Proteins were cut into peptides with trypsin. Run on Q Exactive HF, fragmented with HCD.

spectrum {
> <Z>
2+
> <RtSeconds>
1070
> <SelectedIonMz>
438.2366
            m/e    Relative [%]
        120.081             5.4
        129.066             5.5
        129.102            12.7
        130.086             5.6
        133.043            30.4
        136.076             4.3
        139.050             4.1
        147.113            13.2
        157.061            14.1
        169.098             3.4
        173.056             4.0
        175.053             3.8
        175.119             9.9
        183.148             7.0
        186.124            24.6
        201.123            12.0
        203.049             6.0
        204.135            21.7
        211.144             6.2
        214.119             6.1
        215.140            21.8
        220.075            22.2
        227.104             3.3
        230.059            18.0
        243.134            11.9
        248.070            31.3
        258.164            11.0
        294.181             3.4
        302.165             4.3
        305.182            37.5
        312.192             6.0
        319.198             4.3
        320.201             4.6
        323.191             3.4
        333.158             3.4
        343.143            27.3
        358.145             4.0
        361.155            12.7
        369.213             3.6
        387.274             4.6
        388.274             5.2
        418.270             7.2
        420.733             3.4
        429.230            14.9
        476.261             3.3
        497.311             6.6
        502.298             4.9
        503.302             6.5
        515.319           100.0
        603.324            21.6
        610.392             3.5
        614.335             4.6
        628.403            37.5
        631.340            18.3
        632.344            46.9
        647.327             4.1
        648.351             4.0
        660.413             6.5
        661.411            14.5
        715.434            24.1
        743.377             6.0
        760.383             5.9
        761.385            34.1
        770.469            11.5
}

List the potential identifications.
- C[Carbamidomethyl]SLPLTGK (confidence 0.99)

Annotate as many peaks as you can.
{"147.113": "y1", "204.135": "y2", "305.182": "y3", "418.270": "y4", "515.319": "y5", "258.164": "y5++", "628.403": "y6", "715.434": "y7", "248.070": "b2", "361.155": "b3", "129.102": "y1-H2O", "130.086": "y1-NH3", "186.124": "y2-H2O", "201.123": "y4-NH3++", "497.311": "y5-H2O", "610.392": "y6-H2O", "230.059": "b2-H2O", "343.143": "b3-H2O", "133.043": "a1", "220.075": "a2", "333.158": "a3", "429.230": "precursor-H2O++", "183.148": "int LP-CO", "211.144": "int LP", "215.140": "int LT", "294.181": "int PLT-H2O", "312.192": "int PLT", "369.213": "int PLTG"}